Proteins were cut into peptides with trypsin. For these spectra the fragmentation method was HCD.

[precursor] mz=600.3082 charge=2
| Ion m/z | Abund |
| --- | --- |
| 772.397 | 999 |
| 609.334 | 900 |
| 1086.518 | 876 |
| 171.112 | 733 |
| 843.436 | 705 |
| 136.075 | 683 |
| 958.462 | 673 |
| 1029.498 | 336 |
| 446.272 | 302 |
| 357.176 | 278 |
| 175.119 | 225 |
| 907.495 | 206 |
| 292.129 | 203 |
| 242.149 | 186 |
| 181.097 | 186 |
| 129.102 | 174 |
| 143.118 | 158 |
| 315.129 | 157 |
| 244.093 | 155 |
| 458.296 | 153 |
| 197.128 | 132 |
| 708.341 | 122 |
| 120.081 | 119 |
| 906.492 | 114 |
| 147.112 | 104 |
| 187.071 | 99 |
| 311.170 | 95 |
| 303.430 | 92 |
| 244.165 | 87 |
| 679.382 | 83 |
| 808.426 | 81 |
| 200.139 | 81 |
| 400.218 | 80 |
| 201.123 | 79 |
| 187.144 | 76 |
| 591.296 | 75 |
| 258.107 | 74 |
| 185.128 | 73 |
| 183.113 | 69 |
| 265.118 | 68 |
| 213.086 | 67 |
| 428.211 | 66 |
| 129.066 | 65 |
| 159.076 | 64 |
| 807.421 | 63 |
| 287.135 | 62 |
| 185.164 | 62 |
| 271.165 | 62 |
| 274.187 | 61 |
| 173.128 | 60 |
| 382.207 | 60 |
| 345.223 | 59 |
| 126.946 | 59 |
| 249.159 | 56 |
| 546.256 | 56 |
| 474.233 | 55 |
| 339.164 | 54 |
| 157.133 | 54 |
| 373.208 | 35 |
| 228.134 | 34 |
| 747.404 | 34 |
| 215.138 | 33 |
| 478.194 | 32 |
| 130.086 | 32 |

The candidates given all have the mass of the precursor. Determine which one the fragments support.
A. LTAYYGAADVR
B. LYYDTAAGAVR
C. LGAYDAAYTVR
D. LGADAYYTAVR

Chosen: D (LGADAYYTAVR).

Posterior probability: 0.99
Peak annotations: 129.07 = internal GA, 136.08 = Y immonium, 143.12 = a2, 159.08 = internal AD-CO, 171.11 = b2, 175.12 = y1, 187.07 = internal AD, 242.15 = b3, 244.09 = internal GAD, 258.11 = internal ADA, 265.12 = internal YT, 274.19 = y2, 315.13 = internal GADA, 339.16 = b4-H2O, 345.22 = y3, 357.18 = b4, 400.22 = a5, 428.21 = b5, 446.27 = y4, 591.30 = precursor-H2O^2, 609.33 = y5, 772.40 = y6, 843.44 = y7, 958.46 = y8, 1029.50 = y9, 1086.52 = y10